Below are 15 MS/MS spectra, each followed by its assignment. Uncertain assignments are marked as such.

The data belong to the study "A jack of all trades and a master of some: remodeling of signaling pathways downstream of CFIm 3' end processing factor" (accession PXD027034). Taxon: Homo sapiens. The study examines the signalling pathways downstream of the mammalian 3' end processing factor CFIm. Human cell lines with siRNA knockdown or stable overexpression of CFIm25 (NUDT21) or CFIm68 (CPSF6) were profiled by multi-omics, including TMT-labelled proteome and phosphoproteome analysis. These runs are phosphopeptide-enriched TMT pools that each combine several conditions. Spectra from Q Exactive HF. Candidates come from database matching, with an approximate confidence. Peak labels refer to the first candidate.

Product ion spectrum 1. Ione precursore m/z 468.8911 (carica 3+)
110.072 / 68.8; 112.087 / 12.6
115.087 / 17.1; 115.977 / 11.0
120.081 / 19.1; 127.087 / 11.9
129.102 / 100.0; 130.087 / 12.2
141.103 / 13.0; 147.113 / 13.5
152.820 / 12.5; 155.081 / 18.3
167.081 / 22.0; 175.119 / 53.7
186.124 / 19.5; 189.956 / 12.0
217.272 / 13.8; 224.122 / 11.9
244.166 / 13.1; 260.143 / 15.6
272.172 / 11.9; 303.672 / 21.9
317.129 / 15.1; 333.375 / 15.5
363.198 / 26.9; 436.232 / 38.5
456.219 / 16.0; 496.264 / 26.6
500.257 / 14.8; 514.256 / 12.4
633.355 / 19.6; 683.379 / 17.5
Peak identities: no assignments
Plausible peptides: unknown

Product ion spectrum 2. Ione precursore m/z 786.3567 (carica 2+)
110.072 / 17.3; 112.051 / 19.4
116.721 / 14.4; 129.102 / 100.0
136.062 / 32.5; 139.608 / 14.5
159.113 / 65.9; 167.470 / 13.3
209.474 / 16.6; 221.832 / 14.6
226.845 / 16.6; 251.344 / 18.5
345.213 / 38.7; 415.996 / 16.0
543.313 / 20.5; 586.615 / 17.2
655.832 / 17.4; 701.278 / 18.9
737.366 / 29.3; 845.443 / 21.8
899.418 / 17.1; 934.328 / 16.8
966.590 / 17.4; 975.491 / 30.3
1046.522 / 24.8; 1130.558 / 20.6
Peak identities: no assignments
Plausible peptides: unknown

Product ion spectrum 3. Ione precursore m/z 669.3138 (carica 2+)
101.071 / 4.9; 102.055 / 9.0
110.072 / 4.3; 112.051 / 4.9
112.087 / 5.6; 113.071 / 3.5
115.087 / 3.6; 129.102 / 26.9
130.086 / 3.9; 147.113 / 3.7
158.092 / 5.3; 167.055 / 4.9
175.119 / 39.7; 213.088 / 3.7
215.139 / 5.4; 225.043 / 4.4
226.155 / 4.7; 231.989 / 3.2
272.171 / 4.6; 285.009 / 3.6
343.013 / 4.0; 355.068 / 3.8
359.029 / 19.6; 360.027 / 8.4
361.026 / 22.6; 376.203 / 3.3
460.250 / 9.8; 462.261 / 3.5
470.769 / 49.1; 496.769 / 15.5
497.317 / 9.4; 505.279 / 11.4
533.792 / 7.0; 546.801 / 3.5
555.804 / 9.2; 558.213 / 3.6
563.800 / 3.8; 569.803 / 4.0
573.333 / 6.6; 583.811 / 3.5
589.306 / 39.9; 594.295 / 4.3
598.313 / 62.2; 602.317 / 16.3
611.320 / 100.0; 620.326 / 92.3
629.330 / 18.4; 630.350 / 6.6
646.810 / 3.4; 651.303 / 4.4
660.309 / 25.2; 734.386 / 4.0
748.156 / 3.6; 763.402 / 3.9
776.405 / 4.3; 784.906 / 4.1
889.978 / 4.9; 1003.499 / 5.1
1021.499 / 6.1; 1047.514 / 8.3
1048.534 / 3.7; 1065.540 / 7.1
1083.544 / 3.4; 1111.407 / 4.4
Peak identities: no assignments
Plausible peptides: none found

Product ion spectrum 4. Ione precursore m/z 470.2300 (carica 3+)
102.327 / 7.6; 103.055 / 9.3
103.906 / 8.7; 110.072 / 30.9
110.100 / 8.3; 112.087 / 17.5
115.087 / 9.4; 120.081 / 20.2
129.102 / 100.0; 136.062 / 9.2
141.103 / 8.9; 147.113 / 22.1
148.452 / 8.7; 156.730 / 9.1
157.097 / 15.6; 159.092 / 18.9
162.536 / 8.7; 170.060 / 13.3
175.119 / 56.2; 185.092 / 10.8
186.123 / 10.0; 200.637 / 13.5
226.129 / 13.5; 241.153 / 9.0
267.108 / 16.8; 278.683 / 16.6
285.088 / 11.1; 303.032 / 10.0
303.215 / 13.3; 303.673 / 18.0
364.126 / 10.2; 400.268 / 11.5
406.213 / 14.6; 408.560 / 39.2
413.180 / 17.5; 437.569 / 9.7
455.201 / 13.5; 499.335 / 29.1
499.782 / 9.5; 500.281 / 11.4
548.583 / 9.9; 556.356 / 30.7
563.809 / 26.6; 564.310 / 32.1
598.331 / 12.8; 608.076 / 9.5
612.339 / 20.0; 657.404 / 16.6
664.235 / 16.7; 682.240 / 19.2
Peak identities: no assignments
Plausible peptides: none found

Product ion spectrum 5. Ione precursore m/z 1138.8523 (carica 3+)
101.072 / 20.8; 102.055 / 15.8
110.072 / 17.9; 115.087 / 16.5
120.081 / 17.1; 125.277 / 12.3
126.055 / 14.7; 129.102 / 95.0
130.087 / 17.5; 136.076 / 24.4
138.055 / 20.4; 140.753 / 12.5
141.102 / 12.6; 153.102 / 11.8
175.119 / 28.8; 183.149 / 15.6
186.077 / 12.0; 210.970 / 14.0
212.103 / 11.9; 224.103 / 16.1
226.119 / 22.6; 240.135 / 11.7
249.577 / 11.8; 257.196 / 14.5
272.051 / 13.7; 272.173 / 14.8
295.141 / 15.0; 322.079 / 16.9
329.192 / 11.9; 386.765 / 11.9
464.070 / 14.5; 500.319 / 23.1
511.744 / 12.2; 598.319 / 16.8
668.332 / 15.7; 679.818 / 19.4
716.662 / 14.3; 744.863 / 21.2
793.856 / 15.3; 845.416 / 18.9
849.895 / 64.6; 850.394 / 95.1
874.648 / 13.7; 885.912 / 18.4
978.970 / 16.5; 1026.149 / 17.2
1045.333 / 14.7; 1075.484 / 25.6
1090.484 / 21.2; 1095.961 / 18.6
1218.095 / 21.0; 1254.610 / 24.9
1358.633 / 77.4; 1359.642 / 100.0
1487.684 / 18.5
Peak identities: no assignments
Plausible peptides: unidentified

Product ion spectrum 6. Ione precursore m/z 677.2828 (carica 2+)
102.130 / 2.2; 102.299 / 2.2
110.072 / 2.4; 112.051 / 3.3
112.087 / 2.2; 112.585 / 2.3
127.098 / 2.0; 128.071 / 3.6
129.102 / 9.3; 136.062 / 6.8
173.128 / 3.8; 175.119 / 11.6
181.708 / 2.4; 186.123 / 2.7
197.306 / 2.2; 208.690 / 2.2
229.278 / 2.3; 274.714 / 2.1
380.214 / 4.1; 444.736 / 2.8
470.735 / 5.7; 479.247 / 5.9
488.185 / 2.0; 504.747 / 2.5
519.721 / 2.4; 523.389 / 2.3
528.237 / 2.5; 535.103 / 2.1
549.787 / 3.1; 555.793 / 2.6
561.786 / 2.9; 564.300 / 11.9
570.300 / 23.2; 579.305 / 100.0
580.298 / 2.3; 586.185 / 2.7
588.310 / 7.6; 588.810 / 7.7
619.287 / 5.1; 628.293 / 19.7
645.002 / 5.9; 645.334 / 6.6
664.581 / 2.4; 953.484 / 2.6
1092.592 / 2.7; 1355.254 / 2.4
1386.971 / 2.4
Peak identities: no assignments
Plausible peptides: unknown

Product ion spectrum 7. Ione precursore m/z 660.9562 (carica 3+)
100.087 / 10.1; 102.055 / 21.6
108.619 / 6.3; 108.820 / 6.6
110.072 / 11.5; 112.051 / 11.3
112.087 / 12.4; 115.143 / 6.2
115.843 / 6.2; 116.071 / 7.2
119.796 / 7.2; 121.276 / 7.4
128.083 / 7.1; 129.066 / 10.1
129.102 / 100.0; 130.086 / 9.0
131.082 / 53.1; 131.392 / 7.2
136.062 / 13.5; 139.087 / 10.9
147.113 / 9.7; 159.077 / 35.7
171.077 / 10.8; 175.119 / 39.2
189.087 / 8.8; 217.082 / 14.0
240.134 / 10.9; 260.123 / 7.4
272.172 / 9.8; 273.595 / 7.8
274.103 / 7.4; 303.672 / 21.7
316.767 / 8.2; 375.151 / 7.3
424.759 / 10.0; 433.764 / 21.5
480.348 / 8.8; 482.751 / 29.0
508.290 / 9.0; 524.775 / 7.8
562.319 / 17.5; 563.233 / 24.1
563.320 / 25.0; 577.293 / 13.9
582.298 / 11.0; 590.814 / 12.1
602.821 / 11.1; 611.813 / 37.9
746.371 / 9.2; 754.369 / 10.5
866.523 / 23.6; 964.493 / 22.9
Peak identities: no assignments
Plausible peptides: no confident match

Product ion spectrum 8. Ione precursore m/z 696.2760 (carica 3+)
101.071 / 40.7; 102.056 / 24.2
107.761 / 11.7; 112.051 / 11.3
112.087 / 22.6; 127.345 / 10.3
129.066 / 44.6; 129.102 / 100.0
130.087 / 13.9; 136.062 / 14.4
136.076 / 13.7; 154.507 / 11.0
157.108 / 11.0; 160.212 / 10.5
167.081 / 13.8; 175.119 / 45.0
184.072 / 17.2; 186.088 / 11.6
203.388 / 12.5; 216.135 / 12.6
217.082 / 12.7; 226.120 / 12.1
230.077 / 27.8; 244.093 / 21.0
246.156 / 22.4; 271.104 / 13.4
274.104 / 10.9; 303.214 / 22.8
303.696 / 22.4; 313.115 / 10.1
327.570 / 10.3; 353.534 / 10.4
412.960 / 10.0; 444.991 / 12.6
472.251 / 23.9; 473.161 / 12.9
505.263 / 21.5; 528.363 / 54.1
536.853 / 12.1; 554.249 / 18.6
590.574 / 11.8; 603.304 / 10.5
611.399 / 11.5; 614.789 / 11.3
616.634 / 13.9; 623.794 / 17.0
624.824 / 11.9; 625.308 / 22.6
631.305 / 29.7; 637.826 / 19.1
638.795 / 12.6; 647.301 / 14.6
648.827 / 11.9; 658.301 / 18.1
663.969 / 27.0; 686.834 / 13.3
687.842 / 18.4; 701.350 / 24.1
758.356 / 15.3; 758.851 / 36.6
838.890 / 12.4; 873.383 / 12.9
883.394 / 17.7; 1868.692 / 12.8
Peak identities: y(1) +R 175.12, y(2) +K 303.21, y(4) +PK 528.36, b(2) +GA 129.07, b(3) +D 244.09, b(5) +ND 473.16, y(1)-H2O 157.11, y(5)-H3PO4 611.40, y(10)-H3PO4++ 614.79, y(11)-H3PO4++ 658.30, y(14)-H3PO4++ 758.85, y(16)-H3PO4++ 873.38, a(2) 101.07, int. GSE 274.10, imm. E 102.06, imm. R-NH3 112.09, imm. Y 136.08
Plausible peptides:
- GADNDGSGSES[Phospho]GYTT[Phospho]PKKR [doubtful]
- GADNDGSGSESGY[Phospho]TT[Phospho]PKKR [doubtful]
- GADNDGSGSESGYT[Phospho]T[Phospho]PKKR [doubtful]
- GADNDGSGS[Phospho]ESGYTT[Phospho]PKKR [doubtful]

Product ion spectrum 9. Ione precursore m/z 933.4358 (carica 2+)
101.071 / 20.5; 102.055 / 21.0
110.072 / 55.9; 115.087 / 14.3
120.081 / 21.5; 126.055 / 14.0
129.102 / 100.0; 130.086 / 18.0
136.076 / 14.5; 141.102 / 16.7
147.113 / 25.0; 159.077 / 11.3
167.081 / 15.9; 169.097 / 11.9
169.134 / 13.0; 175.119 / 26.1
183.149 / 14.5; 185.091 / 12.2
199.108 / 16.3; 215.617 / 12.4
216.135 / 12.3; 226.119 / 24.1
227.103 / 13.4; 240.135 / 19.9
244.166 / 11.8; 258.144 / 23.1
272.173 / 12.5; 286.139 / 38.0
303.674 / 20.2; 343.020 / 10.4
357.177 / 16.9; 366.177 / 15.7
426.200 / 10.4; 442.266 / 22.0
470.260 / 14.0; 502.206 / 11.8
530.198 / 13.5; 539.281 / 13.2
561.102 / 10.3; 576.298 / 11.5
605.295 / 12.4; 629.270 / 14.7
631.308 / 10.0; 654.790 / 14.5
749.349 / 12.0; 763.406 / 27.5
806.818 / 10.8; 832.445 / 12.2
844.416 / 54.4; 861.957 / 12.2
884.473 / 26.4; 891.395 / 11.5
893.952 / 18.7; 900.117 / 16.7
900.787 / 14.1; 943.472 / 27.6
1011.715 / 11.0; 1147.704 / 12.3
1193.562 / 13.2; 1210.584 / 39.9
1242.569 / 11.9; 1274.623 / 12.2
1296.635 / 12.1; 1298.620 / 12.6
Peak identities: no assignments
Plausible peptides: no peptide assigned

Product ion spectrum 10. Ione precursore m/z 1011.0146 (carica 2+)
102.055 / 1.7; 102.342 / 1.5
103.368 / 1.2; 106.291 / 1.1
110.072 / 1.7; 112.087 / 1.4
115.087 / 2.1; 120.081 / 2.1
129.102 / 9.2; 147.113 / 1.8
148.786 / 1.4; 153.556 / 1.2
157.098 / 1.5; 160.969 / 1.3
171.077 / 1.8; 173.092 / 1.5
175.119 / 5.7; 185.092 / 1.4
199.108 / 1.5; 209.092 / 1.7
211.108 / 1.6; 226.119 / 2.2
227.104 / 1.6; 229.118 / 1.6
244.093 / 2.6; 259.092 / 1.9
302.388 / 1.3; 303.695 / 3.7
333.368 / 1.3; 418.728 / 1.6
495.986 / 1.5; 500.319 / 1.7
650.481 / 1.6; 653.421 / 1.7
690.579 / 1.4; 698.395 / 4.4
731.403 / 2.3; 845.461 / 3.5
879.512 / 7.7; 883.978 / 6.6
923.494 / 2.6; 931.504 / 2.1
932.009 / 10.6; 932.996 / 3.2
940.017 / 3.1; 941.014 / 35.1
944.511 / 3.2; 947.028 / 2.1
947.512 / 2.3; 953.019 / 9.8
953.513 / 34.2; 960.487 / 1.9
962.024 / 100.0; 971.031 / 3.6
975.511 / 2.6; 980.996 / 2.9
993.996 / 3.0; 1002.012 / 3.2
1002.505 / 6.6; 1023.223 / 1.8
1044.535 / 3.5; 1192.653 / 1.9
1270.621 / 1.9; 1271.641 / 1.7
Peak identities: no assignments
Plausible peptides: not identified

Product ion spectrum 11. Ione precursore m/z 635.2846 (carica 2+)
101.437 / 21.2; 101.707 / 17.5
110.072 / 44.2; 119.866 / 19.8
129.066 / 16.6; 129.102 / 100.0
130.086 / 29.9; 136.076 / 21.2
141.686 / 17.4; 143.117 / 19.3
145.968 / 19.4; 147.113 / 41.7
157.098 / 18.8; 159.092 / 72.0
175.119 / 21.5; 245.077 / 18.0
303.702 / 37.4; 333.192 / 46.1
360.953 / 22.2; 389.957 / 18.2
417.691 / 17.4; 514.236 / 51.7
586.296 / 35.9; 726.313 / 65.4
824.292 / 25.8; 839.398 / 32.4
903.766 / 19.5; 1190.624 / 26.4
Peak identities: no assignments
Plausible peptides: no peptide assigned

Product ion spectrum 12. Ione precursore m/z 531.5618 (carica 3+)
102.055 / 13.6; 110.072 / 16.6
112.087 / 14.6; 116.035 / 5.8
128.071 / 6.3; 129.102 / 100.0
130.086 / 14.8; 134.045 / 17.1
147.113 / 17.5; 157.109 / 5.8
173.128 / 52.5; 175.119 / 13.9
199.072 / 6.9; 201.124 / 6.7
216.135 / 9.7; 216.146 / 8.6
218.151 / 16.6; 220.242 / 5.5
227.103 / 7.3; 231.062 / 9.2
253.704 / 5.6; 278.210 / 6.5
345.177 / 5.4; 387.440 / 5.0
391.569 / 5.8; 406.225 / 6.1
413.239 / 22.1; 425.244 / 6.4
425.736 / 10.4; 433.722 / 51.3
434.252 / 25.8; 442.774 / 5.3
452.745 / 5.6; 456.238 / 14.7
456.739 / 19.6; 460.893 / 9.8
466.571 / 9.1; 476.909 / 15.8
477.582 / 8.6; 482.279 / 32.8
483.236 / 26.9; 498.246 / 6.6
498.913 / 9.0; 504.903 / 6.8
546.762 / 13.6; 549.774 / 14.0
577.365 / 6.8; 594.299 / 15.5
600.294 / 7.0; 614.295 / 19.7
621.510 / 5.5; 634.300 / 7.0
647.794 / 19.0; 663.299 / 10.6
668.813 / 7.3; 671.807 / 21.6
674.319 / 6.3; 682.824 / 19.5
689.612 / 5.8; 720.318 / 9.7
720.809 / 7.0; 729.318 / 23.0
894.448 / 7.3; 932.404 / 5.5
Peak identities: no assignments
Plausible peptides: no peptide assigned

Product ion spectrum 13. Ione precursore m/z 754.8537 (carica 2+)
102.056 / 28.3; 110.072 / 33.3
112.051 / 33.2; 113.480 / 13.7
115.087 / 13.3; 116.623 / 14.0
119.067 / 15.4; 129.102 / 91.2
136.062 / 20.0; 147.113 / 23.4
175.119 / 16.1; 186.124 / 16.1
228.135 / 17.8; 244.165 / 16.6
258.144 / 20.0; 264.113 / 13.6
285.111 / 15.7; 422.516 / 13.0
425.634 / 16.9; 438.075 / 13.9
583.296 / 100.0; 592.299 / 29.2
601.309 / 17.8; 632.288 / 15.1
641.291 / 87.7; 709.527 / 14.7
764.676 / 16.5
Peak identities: no assignments
Plausible peptides: unknown

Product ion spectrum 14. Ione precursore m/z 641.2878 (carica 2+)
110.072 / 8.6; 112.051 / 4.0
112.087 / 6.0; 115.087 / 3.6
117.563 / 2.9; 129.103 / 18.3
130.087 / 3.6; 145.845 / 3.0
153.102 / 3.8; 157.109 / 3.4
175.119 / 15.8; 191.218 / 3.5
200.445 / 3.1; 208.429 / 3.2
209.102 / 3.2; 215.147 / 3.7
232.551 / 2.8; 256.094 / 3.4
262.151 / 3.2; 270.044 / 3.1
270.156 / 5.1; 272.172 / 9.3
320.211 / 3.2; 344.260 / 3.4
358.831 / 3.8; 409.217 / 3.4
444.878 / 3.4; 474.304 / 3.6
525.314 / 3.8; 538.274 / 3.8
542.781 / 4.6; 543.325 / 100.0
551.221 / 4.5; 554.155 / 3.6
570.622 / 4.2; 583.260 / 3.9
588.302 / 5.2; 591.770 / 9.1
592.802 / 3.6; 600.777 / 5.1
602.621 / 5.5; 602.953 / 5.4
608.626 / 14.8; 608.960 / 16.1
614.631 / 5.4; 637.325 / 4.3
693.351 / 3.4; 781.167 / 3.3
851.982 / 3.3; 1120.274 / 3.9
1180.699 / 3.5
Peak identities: no assignments
Plausible peptides: none found

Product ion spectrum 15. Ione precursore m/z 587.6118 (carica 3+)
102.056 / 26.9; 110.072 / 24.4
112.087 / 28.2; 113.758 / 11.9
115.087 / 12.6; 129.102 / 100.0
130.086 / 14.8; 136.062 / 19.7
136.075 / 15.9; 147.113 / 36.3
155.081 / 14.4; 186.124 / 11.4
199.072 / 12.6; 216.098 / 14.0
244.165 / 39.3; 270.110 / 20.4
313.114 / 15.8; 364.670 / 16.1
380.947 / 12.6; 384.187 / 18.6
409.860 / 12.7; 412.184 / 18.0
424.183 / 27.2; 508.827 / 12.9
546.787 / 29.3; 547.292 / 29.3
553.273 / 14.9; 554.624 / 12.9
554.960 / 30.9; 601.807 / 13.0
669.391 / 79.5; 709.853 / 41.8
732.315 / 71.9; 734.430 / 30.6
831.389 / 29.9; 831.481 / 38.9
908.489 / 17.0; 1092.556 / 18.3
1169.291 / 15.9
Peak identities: no assignments
Plausible peptides: unknown